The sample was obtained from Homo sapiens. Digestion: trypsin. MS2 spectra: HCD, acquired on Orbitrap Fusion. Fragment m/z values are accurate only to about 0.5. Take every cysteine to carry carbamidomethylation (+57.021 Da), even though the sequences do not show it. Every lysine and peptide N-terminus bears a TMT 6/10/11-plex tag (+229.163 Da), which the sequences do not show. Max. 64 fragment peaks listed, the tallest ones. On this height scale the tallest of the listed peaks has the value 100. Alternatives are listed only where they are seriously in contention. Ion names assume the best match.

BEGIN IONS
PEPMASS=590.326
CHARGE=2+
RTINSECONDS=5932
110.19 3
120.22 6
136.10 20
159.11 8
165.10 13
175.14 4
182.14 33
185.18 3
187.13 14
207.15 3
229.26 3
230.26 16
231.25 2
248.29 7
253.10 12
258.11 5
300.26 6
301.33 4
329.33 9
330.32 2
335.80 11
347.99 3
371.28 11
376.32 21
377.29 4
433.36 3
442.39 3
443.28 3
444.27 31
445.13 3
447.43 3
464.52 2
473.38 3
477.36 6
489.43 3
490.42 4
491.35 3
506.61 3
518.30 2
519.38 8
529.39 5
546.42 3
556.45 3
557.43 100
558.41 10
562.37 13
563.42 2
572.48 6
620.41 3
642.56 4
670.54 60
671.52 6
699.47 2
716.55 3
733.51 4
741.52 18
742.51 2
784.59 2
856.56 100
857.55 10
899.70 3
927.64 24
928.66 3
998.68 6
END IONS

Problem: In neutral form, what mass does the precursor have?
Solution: With 1.00728 as the proton mass, (m/z − 1.00728) × 2 = 1178.637 Da.

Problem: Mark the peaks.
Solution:
- 182.14: y1 +Y
- 253.10: y2 +A
- 329.33: b1 +V
- 444.27: b2 +D
- 557.43: b3 +I
- 670.54: b4 +I
- 741.52: b5 +A
- 856.56: b6 +D
- 927.64: b7 +A
- 998.68: b8 +A
- 165.10: y1-NH3
- 529.39: a3
- 136.10: Imm-Y
- 445.13: b2 M+1
- 558.41: b3 M+1
- 671.52: b4 M+1
- 742.51: b5 M+1
- 857.55: b6 M+1
- 928.66: b7 M+1

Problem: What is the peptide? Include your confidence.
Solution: VDIIADAAY - 0.99

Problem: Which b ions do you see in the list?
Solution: b1, b2, b3, b4, b5, b6, b7 and b8.

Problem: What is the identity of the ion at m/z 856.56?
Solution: That's b6 at m/z 856.56, in other words the first 6 residues (VDIIAD), charge 1+.

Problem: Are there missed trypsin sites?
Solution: Zero missed sites.